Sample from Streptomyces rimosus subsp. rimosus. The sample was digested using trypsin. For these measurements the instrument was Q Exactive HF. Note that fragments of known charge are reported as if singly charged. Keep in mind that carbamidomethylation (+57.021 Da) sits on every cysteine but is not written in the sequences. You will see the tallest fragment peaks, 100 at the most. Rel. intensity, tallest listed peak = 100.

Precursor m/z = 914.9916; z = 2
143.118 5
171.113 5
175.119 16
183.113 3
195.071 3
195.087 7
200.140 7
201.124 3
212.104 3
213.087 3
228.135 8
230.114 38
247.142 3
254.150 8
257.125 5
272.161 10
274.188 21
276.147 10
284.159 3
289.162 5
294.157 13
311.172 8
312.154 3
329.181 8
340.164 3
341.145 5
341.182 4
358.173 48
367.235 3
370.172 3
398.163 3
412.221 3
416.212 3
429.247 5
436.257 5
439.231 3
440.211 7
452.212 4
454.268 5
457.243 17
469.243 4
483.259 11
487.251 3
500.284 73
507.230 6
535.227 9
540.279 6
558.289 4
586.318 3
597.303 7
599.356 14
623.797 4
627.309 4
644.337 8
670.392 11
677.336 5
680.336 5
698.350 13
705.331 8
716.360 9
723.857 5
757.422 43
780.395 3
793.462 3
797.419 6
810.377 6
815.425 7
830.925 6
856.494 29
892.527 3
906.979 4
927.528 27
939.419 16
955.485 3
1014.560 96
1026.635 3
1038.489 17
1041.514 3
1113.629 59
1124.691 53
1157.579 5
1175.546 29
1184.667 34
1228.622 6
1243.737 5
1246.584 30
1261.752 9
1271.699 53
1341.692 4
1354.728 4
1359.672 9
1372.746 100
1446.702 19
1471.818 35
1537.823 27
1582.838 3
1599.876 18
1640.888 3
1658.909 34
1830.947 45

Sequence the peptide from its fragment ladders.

The neutral mass calculated from the precursor m/z 914.9916 and charge 2+ is 1827.969 Da.

y ladder, read from the C-terminal end, beginning with water plus a proton (19.018):
y1 175.119: +156.101 = R
y2 274.188: +99.069 = V
y4 500.284: +226.096 = a gap (could be E + P, in either order)
y5 599.356: +99.072 = V
y6 670.392: +71.036 = A
y7 757.422: +87.030 = S
y8 856.494: +99.072 = V
y9 927.528: +71.034 = A
y10 1014.560: +87.032 = S
y11 1113.629: +99.069 = V
y12 1184.667: +71.038 = A
y13 1271.699: +87.032 = S
y14 1372.746: +101.047 = T
y15 1471.818: +99.072 = V
y16 1599.876: +128.058 = Q
Delta mass, final y ion to intact peptide (MH+): 229.10 = a gap (could be Q + T, in either order)

Series: b; read from: N-terminus; start: a proton (1.007):
b2 230.114: +229.107 = a gap (could be Q + T, in either order)
b3 358.173: +128.059 = Q
b4 457.243: +99.070 = V
b5 558.289: +101.046 = T
b7 716.360: +158.071 = a gap (could be A + S, or G + T, in either order)
b8 815.425: +99.065 = V

Sequence with mass gaps: <229.107>QVTSAVSAVSAV<226.096>VR.

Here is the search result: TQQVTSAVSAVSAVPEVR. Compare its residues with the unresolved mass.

The gap of 229.107 is TQ, calculated 229.106.
The gap of 226.096 is PE, calculated 226.095.
Its calculated mass is 1827.969 Da, and the precursor gives 1827.969.

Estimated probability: 0.99
Fragment matches:
143.118,internal-AV-CO
171.113,internal-AV
175.119,y1
183.113,internal-VT-H2O
200.140,internal-QV-CO
201.124,internal-VT
212.104,b2-H2O
213.087,b2-NH3
228.135,internal-QV
230.114,b2
257.125,internal-QQ
274.188,y2
311.172,internal-QVT-H2O
329.181,internal-QVT
340.164,b3-H2O
341.145,b3-NH3
358.173,b3
416.212,internal-QVTS
429.247,a4
439.231,b4-H2O
440.211,b4-NH3
457.243,b4
483.259,y4-NH3
500.284,y4
540.279,b5-H2O
558.289,b5
599.356,y5
627.309,b6-H2O
670.392,y6
698.350,b7-H2O
716.360,b7
757.422,y7
797.419,b8-H2O
815.425,b8
856.494,y8
927.528,y9
955.485,b10-H2O
1014.560,y10
1113.629,y11
1184.667,y12
1271.699,y13
1354.728,y14-H2O
1372.746,y14
1471.818,y15
1582.838,y16-NH3
1599.876,y16